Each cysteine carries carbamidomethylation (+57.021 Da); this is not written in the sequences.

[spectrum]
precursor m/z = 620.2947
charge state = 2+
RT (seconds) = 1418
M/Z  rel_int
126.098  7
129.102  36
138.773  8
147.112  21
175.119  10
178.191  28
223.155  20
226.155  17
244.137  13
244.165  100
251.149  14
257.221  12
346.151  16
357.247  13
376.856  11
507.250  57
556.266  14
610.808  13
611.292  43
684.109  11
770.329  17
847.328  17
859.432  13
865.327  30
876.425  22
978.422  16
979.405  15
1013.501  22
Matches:
  EPHSSDTELPK: 99%
Chemical formula: C52H82N14O21
Calculated mass: 1238.5779 Da
Bond coverage: 5 of 10
Protein: Heat shock 70 kDa protein 13 (HSPA13, P48723)
Position in protein: 320-330
Organism: Homo sapiens
Stretches of unproven order: E1-P2, S4-E8
Assigned peaks: 129.102 (y1-H2O), 147.112 (y1), 226.155 (y2-H2O), 244.165 (y2), 346.151 (b3-H2O), 357.247 (y3), 507.250 (y9 2+), 611.292 (precursor-H2O 2+), 865.327 (b8-H2O), 876.425 (y8), 978.422 (b9-H2O), 1013.501 (y9)

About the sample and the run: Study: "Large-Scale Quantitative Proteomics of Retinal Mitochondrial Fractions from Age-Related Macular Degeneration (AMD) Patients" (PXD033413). Material from Homo sapiens was analysed. The sample: material: retinal pigment epithelium, organelle-enriched fraction; clinical group: no AMD (Minnesota Grading System stage 1). Digestion enzyme: trypsin. Recorded on Orbitrap Fusion Lumos.